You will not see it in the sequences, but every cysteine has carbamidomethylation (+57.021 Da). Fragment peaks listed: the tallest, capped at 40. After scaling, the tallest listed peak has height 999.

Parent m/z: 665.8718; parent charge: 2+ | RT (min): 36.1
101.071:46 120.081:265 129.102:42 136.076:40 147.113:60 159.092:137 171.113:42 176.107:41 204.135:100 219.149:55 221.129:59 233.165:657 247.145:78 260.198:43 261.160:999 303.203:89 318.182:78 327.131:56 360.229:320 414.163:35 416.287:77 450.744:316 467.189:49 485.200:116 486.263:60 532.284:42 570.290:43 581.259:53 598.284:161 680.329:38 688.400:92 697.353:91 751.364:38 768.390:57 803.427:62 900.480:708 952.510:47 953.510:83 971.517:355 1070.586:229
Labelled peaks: y1 (147.113), y2 (204.135), y3 (303.203), y4 (416.287), y7 (688.400), y8 (803.427), y9 (900.480), y9++ (450.744), y10 (971.517), y10++ (486.263), y11 (1070.586), b2 (261.160), b3 (360.229), y1-H2O (129.102), y10-H2O (953.510), a2 (233.165), internal-VA (171.113), internal-FV-CO (219.149), internal-FV (247.145), internal-FVA (318.182), internal-PDN (327.131), internal-PDNS (414.163), internal-PDNSA (485.200), internal-PDNSAI (598.284), imm(F) (120.081)
Assignment: IFVAPDNSAIVGK
Assignment confidence: 99%
Modifications: none; Formula: C61H99N15O18; Error: -0.2 ppm; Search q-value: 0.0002; Cleavage: one end was not made by the enzyme; Order not shown by the fragments: I1-F2, N7-A9

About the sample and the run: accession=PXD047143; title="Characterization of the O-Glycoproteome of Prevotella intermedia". Species of origin: Prevotella intermedia ATCC 25611 = DSM 20706. Recorded for this sample: strain: ATCC 25611. Digestion: trypsin. Acquired on Orbitrap Fusion Lumos.